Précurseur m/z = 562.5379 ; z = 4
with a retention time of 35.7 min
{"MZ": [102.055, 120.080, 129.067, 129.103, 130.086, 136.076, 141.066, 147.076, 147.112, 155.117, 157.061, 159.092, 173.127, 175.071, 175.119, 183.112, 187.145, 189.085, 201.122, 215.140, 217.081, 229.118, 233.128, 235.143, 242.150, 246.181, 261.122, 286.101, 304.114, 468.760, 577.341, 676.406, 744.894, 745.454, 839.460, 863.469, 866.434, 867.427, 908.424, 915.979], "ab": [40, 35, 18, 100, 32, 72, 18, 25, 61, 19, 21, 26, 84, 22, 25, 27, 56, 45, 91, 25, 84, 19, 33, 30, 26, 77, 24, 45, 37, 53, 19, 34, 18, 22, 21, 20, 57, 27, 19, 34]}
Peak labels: [(129.103, "y1-H2O"), (201.122, "b2"), (173.127, "a2"), (246.181, "y2"), (136.076, "imm Y"), (147.112, "y1"), (866.434, "y14²⁺"), (286.101, "int. SSE-H2O"), (102.055, "imm E"), (304.114, "int. SSE"), (915.979, "y15²⁺"), (130.086, "y1-NH3"), (183.112, "b2-H2O"), (159.092, "imm W"), (745.454, "y6"), (744.894, "y12²⁺")]
Matches:
1. LSSEVGWNHYDTIKELEVK	0.90
Mods: none | Formula: C101H155N25O33 | Mass error: +0.3 ppm | Matched intensity: 53% | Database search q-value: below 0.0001 | Taxon: Arabidopsis thaliana | Order not fixed by the main ion series: L1-S2, S3-E4, G6-W7, N8-I13, K14-E17

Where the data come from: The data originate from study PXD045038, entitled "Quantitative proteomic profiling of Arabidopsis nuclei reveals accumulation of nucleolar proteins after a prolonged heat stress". Material from Arabidopsis thaliana was analysed. Conditions of this sample: strain: Col-0; material: seedling nuclei; time: 15-day-old seedlings; medium: MS medium with 1% sucrose; extract: nuclear protein extract. Proteins were subjected to digestion with trypsin. Acquisition was done on Q Exactive Plus.